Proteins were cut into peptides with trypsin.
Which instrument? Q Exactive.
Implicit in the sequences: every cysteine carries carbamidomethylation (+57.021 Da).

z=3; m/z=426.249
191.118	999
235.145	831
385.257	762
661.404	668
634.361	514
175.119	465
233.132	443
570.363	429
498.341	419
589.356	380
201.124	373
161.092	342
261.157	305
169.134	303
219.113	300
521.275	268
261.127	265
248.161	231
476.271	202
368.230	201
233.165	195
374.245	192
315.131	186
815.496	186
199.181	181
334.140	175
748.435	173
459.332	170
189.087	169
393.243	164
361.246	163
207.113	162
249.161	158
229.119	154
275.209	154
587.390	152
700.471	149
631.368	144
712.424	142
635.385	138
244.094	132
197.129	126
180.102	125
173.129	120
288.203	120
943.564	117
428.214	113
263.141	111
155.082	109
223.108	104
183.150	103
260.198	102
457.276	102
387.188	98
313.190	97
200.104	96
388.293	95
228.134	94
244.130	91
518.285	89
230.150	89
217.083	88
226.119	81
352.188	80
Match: YVAGADLQALKK (0.99)
PTMs: none | Explained intensity: 17% | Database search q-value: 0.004 | Residues whose order the peaks leave open: Y1-V2, G4-A5
Fragment ions:
235.145 a2
263.141 b2
275.209 y2
388.293 y3
459.332 y4
570.363 y5-NH3
587.390 y5
700.471 y6
815.496 y7
943.564 y9